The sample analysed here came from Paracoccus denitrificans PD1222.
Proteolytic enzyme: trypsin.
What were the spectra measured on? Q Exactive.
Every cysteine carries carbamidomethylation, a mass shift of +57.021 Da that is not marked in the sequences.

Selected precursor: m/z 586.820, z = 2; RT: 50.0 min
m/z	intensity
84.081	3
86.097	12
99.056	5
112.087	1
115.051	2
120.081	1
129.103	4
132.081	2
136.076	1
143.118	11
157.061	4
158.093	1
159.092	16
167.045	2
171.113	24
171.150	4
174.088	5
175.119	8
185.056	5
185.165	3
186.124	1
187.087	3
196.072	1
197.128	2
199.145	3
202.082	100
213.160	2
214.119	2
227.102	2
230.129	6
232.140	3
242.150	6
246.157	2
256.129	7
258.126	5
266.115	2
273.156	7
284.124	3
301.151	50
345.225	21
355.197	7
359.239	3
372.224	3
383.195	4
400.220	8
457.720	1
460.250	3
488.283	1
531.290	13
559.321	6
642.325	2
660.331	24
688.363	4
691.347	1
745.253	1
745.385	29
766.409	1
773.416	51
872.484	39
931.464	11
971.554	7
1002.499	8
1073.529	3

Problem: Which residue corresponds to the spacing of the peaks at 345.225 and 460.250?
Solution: Spacing 115.025 -> aspartate (D), residue mass 115.027.

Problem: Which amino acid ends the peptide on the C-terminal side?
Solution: Arginine [R].

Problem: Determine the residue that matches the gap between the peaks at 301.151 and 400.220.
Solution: A gap of 99.069 fits valine (V), residue mass 99.068.

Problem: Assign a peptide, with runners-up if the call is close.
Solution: SNVVIEADLGR
Reliability: almost certain
Not ruled out: none close

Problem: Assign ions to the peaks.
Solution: 202.08 b2; 773.42 y7; 301.15 b3; 872.48 y8; 660.33 y6; 171.11 internal LG; 345.23 y3; 531.29 y5; 86.10 L/I immonium; 143.12 internal LG-CO; 175.12 y1; 400.22 b4; 273.16 a3; 971.55 y9; 174.09 a2; 185.06 b2-NH3; 171.15 internal VV-CO; 383.20 b4-NH3; 460.25 y4; 185.17 internal VI-CO; 284.12 b3-NH3; 232.14 y2; 199.15 internal VV; 372.22 a4; 213.16 internal VI; 642.33 y6-H2O; 214.12 internal NV; 186.12 internal NV-CO; 112.09 R-NH3 immonium; 158.09 y1-NH3